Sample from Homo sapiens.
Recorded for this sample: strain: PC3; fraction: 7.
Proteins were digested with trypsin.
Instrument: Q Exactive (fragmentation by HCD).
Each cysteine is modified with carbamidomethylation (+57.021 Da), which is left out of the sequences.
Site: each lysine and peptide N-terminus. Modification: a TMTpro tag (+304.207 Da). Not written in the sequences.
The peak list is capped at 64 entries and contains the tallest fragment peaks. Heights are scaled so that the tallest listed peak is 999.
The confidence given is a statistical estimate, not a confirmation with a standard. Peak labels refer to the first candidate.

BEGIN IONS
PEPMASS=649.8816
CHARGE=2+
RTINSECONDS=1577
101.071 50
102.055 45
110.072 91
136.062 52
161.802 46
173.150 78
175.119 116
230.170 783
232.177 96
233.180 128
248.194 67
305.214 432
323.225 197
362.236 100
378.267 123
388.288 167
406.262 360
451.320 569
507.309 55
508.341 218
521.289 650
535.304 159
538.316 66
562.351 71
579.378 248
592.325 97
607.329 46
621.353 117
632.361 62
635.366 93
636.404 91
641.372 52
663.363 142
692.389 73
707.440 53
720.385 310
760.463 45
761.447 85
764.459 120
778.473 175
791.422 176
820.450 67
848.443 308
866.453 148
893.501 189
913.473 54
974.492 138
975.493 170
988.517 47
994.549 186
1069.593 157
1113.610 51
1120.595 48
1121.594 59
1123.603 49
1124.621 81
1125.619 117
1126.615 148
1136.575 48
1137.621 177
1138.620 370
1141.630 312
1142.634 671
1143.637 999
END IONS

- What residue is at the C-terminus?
  K (lysine).

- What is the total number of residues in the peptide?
  It has 7 residues.

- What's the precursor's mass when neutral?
  Taking the proton mass 1.00728 off the m/z and then multiplying by 2 gives 1297.749 Da.

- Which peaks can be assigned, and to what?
  451.320 [y1], 508.341 [y2], 636.404 [y3], 707.440 [y4], 764.459 [y5], 893.501 [y6], 406.262 [b1], 535.304 [b2], 592.325 [b3], 663.363 [b4], 791.422 [b5], 848.443 [b6], 378.267 [a1], 507.309 [a2], 635.366 [a4], 820.450 [a6], 641.372 [prec-NH3++], 101.071 [imm(Q)], 102.055 [imm(E)], 305.214 [tag ion]

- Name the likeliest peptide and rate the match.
  TEGAQGK
Assignment confidence: near certain, 99%
Other contenders: -

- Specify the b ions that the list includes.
  b1, b2, b3, b4, b5 and b6.

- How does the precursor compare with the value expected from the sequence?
  From the calculated m/z, 649.8816, an error of 0.0 ppm follows.

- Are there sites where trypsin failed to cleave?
  The peptide contains none.

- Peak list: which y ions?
  y1, y2, y3, y4, y5 and y6.